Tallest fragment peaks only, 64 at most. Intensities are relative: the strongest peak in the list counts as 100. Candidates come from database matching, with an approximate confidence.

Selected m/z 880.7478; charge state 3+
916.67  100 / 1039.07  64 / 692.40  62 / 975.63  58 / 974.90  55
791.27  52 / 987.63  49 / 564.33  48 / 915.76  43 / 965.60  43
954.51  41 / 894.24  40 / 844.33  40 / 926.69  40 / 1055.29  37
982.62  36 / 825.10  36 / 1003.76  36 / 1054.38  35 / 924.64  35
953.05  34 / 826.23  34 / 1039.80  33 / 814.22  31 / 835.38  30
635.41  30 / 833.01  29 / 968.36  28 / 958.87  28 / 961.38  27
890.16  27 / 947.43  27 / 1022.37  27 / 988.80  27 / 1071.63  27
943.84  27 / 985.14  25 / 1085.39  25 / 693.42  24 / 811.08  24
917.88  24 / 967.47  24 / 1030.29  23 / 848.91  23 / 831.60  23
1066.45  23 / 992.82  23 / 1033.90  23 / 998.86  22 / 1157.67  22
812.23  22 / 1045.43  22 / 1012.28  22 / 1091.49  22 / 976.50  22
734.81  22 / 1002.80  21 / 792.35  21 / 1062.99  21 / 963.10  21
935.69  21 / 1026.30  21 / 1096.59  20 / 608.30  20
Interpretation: AAEGDGEIGDEIELSVTYVGAPEYR
Conf.: 0.90
Alternative assignments: none close
Modifications: none
Precursor error: -0.9 ppm
Matched intensity: 29%
Bonds covered: 6 of 24
Taxon: Haloferax volcanii
Measured neutral mass: 2639.222 Da
Marked peaks:
564.33 → y4
635.41 → y5
692.40 → y6
693.42 → y6 isotope
791.27 → y7
792.35 → y7 isotope
844.33 → b17²⁺
916.67 → b18-H2O²⁺
954.51 → y8
974.90 → b19²⁺
1003.76 → b20²⁺
1039.07 → b21²⁺
1157.67 → b12

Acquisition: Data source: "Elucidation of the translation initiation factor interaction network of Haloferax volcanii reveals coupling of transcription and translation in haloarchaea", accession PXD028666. The sample comes from Haloferax volcanii. Sample details: material: cytoplasmic extract, nickel affinity eluate; extract: His6-tag co-affinity isolation, tryptic digest. Proteins were proteolysed with trypsin. Instrument used: LTQ Orbitrap Velos. Fragmentation used: CID. Low-resolution MS/MS; allow 0.5 m/z on fragment masses.